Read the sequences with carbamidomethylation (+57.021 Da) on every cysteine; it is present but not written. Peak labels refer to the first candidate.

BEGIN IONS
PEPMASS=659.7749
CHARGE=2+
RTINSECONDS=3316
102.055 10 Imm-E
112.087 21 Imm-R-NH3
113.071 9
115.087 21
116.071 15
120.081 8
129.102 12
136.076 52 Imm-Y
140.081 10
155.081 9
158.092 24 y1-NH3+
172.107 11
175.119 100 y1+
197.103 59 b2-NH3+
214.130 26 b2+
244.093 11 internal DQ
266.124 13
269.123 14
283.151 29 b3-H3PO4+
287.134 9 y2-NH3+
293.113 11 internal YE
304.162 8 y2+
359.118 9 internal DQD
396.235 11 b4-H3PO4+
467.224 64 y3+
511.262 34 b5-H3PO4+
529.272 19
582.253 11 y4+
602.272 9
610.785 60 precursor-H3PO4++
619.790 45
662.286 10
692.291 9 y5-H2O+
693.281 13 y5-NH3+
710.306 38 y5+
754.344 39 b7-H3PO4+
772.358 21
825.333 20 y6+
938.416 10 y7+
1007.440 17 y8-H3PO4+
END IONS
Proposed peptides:
#1 GRS(+79.97)IDQDYER (prob. 99%)
Modifications: phosphorylation on S3 | Elemental formula: C50H80N17O23P | Matched intensity: 76% | Bonds covered: 8 of 9 | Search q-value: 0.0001 | Organism: Homo sapiens | Measured neutral mass: 1317.535 Da | Order not shown by the fragments: G1-R2

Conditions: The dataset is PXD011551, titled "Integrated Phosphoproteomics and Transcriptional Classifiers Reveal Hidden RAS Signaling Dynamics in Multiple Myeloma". organism=Homo sapiens. The protease used was trypsin. Recorded with HCD fragmentation (instrument: Q Exactive Plus).